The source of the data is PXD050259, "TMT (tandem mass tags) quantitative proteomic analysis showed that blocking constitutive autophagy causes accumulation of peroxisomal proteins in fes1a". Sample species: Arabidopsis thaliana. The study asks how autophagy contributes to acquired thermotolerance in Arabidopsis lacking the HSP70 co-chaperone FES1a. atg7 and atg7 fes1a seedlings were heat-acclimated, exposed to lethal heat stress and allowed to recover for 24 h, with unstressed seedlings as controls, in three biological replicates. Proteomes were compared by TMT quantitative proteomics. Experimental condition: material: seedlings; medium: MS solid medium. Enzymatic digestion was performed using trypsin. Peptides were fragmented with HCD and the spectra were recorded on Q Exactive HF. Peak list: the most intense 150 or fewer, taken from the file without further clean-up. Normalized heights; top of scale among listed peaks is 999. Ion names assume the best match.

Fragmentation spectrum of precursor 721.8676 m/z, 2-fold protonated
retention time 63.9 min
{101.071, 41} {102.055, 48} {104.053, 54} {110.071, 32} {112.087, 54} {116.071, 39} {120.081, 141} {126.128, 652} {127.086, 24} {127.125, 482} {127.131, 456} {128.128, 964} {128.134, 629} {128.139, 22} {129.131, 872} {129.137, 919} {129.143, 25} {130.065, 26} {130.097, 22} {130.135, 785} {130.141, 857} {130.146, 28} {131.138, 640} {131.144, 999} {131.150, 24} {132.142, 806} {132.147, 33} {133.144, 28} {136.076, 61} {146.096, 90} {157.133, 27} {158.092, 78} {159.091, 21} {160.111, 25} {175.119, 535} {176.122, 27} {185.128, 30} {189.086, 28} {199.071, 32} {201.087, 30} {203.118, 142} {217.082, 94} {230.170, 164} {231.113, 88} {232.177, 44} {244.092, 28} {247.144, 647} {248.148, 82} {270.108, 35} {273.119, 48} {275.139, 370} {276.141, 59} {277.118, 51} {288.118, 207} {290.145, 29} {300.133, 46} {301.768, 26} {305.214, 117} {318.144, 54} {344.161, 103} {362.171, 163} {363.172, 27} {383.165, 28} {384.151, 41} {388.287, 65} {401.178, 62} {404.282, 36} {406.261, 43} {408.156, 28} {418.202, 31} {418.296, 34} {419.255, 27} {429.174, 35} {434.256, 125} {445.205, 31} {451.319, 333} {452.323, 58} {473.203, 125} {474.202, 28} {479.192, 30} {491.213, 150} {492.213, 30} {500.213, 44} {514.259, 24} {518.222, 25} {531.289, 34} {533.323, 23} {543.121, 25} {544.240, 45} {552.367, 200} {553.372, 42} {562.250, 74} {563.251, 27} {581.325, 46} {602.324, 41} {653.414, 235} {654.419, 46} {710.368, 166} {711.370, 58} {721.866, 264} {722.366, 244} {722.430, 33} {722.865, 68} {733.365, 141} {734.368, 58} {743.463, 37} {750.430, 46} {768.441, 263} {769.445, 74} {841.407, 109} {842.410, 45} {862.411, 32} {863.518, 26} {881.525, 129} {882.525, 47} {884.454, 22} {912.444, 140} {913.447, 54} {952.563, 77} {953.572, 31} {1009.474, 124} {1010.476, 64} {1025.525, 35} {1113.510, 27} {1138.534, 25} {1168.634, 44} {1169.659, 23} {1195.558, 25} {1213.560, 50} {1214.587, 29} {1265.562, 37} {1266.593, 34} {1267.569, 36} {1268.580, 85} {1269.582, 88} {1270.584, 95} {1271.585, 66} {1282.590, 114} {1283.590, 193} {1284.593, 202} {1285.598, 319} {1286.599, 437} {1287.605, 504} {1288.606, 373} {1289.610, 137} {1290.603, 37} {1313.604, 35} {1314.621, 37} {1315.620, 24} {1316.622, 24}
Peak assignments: [(175.12, "y1 +R"), (290.15, "y2 +D"), (418.20, "y3 +Q"), (531.29, "y4 +L"), (602.32, "y5 +A"), (733.37, "y6 +M"), (862.41, "y7 +E"), (1009.47, "y8 +F"), (434.26, "b1 +[TMTpro]-E"), (581.33, "b2 +F"), (710.37, "b3 +E"), (841.41, "b4 +M"), (912.44, "b5 +A"), (1025.53, "b6 +L"), (158.09, "y1-NH3"), (273.12, "y2-NH3"), (401.18, "y3-NH3"), (514.26, "y4-NH3"), (406.26, "a1"), (884.45, "a5"), (721.87, "precursor++"), (408.16, "internal FEM"), (479.19, "internal FEMA"), (101.07, "imm(Q)"), (102.06, "imm(E)"), (104.05, "imm(M)"), (112.09, "imm(R-NH3)"), (120.08, "imm(F)"), (305.21, "intact tag"), (126.13, "tag reporter"), (127.13, "tag reporter"), (127.13, "tag reporter"), (128.13, "tag reporter"), (128.13, "tag reporter"), (128.14, "tag reporter"), (129.13, "tag reporter"), (129.14, "tag reporter"), (129.14, "tag reporter"), (130.14, "tag reporter"), (130.14, "tag reporter"), (130.15, "tag reporter"), (131.14, "tag reporter"), (131.14, "tag reporter"), (131.15, "tag reporter"), (132.14, "tag reporter"), (132.15, "tag reporter"), (133.14, "tag reporter"), (176.12, "y1 isotope"), (711.37, "b3 isotope"), (722.37, "precursor++ isotope"), (722.87, "precursor++ 2nd isotope"), (734.37, "y6 isotope"), (842.41, "b4 isotope"), (913.45, "b5 isotope"), (1010.48, "y8 isotope")]
Leading candidate: [TMTpro]-EFEMALQDR
Confidence: confident
Modified residues: a TMTpro tag on the N-terminus | Calculated mass: 1441.7196 Da | Error: +0.7 ppm | Matched intensity: 59% | Bonds covered: 8 of 8 | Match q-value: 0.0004 | Order taken from the database: none